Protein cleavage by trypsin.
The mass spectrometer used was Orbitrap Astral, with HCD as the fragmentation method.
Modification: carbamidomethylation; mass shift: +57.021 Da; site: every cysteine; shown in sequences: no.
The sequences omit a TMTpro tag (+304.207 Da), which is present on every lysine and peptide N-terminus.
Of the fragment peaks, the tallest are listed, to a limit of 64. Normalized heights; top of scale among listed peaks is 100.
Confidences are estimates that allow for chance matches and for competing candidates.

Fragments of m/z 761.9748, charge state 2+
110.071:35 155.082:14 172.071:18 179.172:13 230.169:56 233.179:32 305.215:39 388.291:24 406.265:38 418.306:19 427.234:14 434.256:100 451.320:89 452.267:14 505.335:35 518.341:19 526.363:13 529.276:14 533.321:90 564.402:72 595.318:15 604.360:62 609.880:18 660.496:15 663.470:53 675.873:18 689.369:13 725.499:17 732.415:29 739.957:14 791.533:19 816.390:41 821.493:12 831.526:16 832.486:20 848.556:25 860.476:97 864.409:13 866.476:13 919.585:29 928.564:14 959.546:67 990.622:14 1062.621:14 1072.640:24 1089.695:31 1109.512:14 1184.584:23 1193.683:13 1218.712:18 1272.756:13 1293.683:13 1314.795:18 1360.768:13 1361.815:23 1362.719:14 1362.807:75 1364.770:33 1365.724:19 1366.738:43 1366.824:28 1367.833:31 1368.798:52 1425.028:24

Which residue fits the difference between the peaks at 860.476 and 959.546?
Peak-to-peak difference 99.070; matches valine (V), residue mass 99.068.

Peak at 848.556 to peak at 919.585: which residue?
The interval measures 71.029 and matches alanine (A), residue mass 71.037.

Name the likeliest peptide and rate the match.
EVAAGQVLK
Certainty: 99%

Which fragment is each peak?
b1 434.256
b6 860.476
b2 533.321
y1 451.320
y2 564.402
b7 959.546
b3 604.360
y3 663.470
cleaved tag 305.215
a1 406.265
a2 505.335
y8 1089.695
b5 732.415
y6 919.585
y5 848.556
b8 1072.640
a6 832.486
y4 791.533
y5-NH3 831.526
y7 990.622

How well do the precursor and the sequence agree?
Taking 761.9761 as the calculated m/z, the error equals -1.7 ppm.

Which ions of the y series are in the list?
y1, y2, y3, y4, y5, y6, y7 and y8.

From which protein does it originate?
Astrotactin-1 (ASTN1, O14525), residues 746 to 754.